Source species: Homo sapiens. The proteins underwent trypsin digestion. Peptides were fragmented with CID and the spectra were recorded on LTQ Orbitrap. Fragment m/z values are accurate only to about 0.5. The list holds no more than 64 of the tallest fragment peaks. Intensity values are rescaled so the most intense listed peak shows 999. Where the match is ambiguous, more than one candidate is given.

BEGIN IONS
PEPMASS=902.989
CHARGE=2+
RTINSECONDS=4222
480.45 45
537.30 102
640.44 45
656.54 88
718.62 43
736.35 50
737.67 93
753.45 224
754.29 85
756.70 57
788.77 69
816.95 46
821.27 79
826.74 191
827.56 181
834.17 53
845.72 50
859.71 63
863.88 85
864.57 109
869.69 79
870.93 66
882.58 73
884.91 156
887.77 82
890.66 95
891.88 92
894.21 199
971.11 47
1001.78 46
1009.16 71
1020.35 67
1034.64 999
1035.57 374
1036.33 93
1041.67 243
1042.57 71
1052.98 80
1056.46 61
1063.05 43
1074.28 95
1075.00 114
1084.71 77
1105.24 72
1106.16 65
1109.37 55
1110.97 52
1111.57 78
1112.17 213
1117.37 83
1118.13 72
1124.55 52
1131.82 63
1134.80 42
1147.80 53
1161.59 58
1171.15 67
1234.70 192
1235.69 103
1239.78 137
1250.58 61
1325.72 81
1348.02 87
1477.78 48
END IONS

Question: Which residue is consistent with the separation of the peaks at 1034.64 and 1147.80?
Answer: Subtraction gives 113.16, which matches the residue mass of leucine or isoleucine (L/I) (113.08).

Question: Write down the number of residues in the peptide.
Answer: 17 residues.

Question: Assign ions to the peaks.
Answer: 480.45 (y4); 537.30 (y5); 1034.64 (y10); 1147.80 (y11); 1234.70 (y12); 1348.02 (y13); 1325.72 (b13); 640.44 (b6-H2O); 753.45 (b7-H2O); 894.21 (precursor-H2O^2); 754.29 (b7-H2O isotope); 1035.57 (y10 isotope); 1235.69 (y12 isotope)

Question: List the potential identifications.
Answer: QTVEISLPLSTVGSVM(+15.99)K - 0.99

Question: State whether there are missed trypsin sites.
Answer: No missed sites.